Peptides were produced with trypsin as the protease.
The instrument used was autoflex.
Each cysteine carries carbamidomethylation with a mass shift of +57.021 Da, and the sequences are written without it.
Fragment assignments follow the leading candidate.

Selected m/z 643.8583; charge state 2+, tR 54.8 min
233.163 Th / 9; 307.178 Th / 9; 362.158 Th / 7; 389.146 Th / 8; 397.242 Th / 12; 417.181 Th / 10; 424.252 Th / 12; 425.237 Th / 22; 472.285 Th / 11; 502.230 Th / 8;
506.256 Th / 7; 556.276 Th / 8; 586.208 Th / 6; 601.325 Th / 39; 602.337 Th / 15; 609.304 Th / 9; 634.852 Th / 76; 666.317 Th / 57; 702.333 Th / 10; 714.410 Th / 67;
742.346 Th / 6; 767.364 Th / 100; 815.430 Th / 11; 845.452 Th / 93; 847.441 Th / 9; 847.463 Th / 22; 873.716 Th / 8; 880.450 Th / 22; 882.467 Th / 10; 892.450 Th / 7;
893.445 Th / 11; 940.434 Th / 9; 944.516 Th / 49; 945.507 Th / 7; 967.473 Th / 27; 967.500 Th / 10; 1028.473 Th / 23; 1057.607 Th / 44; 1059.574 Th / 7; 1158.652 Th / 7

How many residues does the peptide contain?
Length: 11 residues.

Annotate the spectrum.
424.252 b4-H2O | 425.237 b4-NH3 | 472.285 y4 | 556.276 b5-NH3 | 601.325 y5 | 634.852 p-H2O^2+ | 714.410 y6 | 815.430 b7 | 845.452 y7 | 944.516 y8 | 1057.607 y9 | 1158.652 y10

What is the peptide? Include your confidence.
QTLVMLETVPR (99%)

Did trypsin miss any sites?
It has none.

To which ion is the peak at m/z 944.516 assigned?
m/z 944.516 is identified as y8, representing the last 8 residues (VMLETVPR), charge 1+.